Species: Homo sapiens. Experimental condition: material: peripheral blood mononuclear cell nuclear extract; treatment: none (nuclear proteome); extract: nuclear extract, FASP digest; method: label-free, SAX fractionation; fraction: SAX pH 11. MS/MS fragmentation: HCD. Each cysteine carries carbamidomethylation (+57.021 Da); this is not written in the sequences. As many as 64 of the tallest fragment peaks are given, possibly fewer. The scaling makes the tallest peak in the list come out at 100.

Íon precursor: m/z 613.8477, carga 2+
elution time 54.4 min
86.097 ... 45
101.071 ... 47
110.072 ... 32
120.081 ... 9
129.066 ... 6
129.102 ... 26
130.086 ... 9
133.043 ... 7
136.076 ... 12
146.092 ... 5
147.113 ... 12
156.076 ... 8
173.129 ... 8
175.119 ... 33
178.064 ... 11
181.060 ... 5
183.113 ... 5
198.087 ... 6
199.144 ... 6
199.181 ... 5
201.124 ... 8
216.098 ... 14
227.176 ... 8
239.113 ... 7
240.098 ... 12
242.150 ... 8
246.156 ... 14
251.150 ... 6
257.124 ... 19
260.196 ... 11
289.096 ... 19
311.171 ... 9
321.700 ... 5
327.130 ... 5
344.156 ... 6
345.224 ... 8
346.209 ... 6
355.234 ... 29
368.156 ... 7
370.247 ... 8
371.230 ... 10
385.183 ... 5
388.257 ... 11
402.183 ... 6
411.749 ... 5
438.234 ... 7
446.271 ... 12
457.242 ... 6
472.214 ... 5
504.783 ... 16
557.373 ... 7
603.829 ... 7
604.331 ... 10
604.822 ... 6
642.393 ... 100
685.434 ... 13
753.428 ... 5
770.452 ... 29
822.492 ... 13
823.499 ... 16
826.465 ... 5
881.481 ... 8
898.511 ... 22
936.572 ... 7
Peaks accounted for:
- y(1), 175.119
- y(2), 246.156
- y(3), 345.224
- y(4), 446.271
- y(6), 642.393
- y(6)++, 321.700
- y(7), 770.452
- y(8), 898.511
- b(2), 201.124
- b(4), 457.242
- y(7)-NH3, 753.428
- y(8)-NH3, 881.481
- y(9)-H2O++, 504.783
- b(2)-H2O, 183.113
- b(3)-H2O, 311.171
- a(2), 173.129
- int(SQQ), 344.156
- int(VTVA), 371.230
- int(QQQ), 385.183
- int(SQQQ), 472.214
- immonium L/I, 86.097
- immonium Q, 101.071
Peptide: ISQQQPVTVAR
Match confidence: 99%
PTMs: none
Taxon: Homo sapiens
Residues whose order the peaks leave open: I1-S2, P6-V7
Probably co-isolated: CQLHQVIVAR, charge 2, m/z 612.34; its peaks: b(2) 289.096, b(3) 402.183, y(5) 557.373, y(6) 685.434, y(7) 822.492